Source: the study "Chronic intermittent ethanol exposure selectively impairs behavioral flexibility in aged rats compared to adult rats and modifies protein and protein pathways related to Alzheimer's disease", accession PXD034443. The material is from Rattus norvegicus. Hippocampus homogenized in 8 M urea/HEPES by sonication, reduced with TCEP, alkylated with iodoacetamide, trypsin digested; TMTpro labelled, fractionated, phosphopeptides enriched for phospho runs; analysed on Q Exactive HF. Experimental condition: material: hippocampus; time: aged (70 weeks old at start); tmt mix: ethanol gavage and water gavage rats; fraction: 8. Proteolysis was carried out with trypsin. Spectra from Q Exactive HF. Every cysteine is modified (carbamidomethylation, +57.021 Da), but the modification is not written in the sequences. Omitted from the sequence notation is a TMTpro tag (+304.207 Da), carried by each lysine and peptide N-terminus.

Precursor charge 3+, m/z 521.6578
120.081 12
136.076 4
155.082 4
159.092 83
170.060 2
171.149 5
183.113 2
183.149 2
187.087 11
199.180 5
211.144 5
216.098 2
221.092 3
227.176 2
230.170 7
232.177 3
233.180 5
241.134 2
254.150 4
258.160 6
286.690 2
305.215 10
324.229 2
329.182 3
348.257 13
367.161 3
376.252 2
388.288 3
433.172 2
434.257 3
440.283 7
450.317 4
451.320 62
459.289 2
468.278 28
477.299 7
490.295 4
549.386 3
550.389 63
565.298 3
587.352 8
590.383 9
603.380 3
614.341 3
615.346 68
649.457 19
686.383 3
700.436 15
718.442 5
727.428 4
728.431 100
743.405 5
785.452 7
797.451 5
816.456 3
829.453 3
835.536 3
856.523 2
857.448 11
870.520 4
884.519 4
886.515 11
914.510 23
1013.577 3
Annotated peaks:
451.320 y1
550.389 y2
649.457 y3
835.536 y4
468.278 b1
615.346 b2
728.431 b3
914.510 b4
1013.577 b5
440.283 a1
587.352 a2
700.436 a3
886.515 a4
120.081 imm(F)
136.076 imm(Y)
159.092 imm(W)
305.215 whole tag
ID: YFLWVVK
Conf.: 99%
Modifications: only the fixed ones
Theoretical neutral mass: 1561.9518 Da
Error: -0.1 ppm
Cleavages seen: 6 of 6
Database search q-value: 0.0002
From protein: Growth factor receptor-bound protein 2 (Grb2, P62994)
Organism: Rattus norvegicus